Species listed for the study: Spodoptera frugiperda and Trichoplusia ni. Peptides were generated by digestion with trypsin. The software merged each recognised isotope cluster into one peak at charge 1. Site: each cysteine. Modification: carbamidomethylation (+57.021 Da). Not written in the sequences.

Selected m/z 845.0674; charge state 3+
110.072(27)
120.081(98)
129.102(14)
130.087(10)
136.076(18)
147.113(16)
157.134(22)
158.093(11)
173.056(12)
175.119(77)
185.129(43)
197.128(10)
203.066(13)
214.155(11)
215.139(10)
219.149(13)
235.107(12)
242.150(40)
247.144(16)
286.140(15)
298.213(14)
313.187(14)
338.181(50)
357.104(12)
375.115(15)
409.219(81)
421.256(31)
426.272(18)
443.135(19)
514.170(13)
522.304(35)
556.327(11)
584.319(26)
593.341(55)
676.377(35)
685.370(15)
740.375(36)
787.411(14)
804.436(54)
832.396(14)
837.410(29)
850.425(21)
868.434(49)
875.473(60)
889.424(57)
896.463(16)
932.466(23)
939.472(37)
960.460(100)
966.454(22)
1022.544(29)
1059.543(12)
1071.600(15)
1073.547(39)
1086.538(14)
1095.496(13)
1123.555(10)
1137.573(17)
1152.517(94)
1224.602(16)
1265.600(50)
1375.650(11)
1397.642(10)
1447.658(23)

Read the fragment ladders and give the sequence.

Precursor m/z 845.0674, charge 3+, neutral mass 2532.180 Da.

From a start of water plus a proton (19.018), the y ions read from the C-terminal end:
y1 175.119: +156.101 = R
y2 338.181: +163.062 = Y
y3 409.219: +71.038 = A
y4 522.304: +113.085 = L/I
y5 593.341: +71.037 = A
y6 740.375: +147.034 = M(+15.99)
y7 868.434: +128.059 = Q
y8 939.472: +71.038 = A
y9 1086.538: +147.066 = F
Step from the final y ion to the whole peptide (MH+): 1446.65 = a stretch of undetermined residues

b ladder (N-terminus first), start = proton (1.007):
b2 185.129: +184.122 = maybe A + L/I; order not shown
b4 421.256: +236.127 = maybe H + V; order not shown
b5 584.319: +163.063 = Y
b6 685.370: +101.051 = T
b7 832.396: +147.026 = M(+15.99)
b8 889.424: +57.028 = G
b9 960.460: +71.036 = A
b10 1073.547: +113.087 = L/I
b? 1447.658: +374.111 = a stretch of undetermined residues

Result: {184.122}{236.127}YTM[+15.9949]GAL{374.111}FAQM[+15.9949]ALAYR, incomplete where a mass is shown. Any L could be I.

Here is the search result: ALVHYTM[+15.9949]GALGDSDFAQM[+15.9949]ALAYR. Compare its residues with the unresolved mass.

184.122: AL, 184.121 by calculation
236.127: VH, 236.127 by calculation
374.111: GDSD, 374.107 by calculation
Peptide mass: 2532.178 Da (calculated).

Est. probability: 0.99
Assigned peaks: 110.072 [imm(H)] | 120.081 [imm(F)] | 136.076 [imm(Y)] | 157.134 [a2] | 158.093 [y1-NH3] | 173.056 [int GD] | 175.119 [y1] | 185.129 [b2] | 203.066 [int DS] | 235.107 [int AY] | 242.150 [int GAL] | 286.140 [int LGD] | 338.181 [y2] | 375.115 [int GDSD] | 409.219 [y3] | 421.256 [b4] | 522.304 [y4] | 556.327 [a5] | 584.319 [b5] | 593.341 [y5] | 676.377 [y6-CH4SO] | 685.370 [b6] | 740.375 [y6] | 804.436 [y7-CH4SO] | 832.396 [b7] | 868.434 [y7] | 875.473 [y8-CH4SO] | 889.424 [b8] | 896.463 [b9-CH4SO] | 932.466 [a9] | 939.472 [y8] | 960.460 [b9] | 1022.544 [y9-CH4SO] | 1073.547 [b10] | 1086.538 [y9] | 1137.573 [y10-CH4SO] | 1224.602 [y11-CH4SO] | 1447.658 [b14]